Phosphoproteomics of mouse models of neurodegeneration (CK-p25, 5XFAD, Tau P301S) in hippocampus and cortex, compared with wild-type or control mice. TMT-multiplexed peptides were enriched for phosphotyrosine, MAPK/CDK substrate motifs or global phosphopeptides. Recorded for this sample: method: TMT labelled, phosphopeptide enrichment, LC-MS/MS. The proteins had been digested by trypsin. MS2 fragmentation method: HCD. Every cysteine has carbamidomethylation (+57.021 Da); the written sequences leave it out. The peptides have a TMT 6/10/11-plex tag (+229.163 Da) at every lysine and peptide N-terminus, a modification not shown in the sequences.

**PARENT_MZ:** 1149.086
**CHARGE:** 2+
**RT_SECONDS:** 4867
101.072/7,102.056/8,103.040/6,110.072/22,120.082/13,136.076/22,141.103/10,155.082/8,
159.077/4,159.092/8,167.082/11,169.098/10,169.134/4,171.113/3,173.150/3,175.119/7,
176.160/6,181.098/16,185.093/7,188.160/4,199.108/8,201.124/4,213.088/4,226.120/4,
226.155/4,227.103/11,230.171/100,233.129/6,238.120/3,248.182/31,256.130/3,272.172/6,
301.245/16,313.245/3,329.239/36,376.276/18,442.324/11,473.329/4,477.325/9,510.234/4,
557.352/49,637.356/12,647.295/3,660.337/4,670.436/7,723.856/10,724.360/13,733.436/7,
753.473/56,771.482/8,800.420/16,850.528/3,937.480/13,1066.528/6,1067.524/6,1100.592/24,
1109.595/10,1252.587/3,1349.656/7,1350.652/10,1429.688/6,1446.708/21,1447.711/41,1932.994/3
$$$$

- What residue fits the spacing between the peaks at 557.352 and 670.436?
  The observed gap, 113.084, agrees with the residue mass of leucine or isoleucine (L/I), 113.084.

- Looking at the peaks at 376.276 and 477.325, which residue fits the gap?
  The gap is 101.049, which matches threonine (T), residue mass 101.048.

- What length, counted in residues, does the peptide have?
  Peptide length = 14 residues.

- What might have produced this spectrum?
  VIDLT(+79.97)PPWEHYCTK - 0.99

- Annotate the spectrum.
  102.056 [imm E], 110.072 [imm H], 136.076 [imm Y], 159.092 [imm W], 230.171 [intact tag], 301.245 [a1], 329.239 [b1], 376.276 [y1], 442.324 [b2], 477.325 [y2], 510.234 [int(PPWE)], 557.352 [b3], 637.356 [y3], 647.295 [int(PPWEH)], 670.436 [b4], 723.856 [y9^2], 724.360 [y9^2+i], 753.473 [b5-98], 800.420 [y4], 850.528 [b6-98], 937.480 [y5], 1066.528 [y6], 1067.524 [y6+i], 1349.656 [y8], 1350.652 [y8+i], 1429.688 [y9-17], 1446.708 [y9]